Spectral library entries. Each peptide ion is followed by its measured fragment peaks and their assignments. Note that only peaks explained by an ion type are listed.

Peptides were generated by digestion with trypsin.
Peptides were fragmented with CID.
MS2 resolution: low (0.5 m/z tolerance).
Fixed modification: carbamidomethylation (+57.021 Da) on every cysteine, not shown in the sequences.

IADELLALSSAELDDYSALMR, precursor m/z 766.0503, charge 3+
306.16 | 119 = y2
419.20 | 323 = y3
490.14 | 224 = y4
577.25 | 317 = y5
655.30 | 257 = b6
685.91 | 128 = y12^2
726.26 | 544 = b7
727.33 | 107 = b7 iso1
729.49 | 999 = y13^2
740.26 | 219 = y6
785.74 | 252 = y14^2
821.51 | 446 = y15^2
839.45 | 556 = b8
840.39 | 215 = b8 iso1
860.51 | 129 = b16^2
970.36 | 308 = y8
971.32 | 169 = y8 iso1
996.02 | 519 = b19^2
1056.74 | 136 = y19^2
1061.61 | 236 = b20^2
1213.52 | 120 = b12
Estimated probability: 0.99

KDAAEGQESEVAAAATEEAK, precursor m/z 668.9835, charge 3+
476.18 | 346 = y4
523.20 | 191 = b10^2
577.15 | 298 = y5
608.33 | 530 = b12^2
643.91 | 999 = b13^2
648.30 | 610 = y6
649.22 | 299 = y6 iso1
679.30 | 317 = b14^2
714.96 | 536 = b15^2
719.35 | 475 = y7
765.61 | 512 = b16^2
790.35 | 408 = y8
791.33 | 270 = y8 iso1
829.97 | 314 = b17^2
861.44 | 243 = y9
862.45 | 159 = y9 iso1
930.07 | 524 = b19^2
Estimated probability: 0.99

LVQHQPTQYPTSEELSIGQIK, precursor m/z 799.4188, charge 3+
388.22 | 146 = y3
445.29 | 386 = y4
548.25 | 291 = b9^2
558.29 | 262 = y5
645.33 | 559 = y6
647.38 | 185 = b11^2
651.45 | 999 = y12^2
732.96 | 524 = y13^2
755.42 | 390 = b13^2
758.38 | 959 = y7
876.54 | 732 = b15^2
887.48 | 347 = y8
911.08 | 159 = b16-H2O^2
920.10 | 412 = b16^2
932.50 | 362 = b8
933.51 | 144 = b8 iso1
976.71 | 571 = b17^2
996.21 | 277 = b18-H2O^2
1005.24 | 808 = b18^2
1016.58 | 151 = y9
1069.23 | 648 = b19^2
1095.54 | 571 = b9
1096.49 | 286 = b9 iso1
1103.64 | 234 = y10
1116.79 | 209 = b20-H2O^2
1125.73 | 595 = b20^2
1301.69 | 344 = y12
1302.59 | 254 = y12 iso1
Estimated probability: 0.99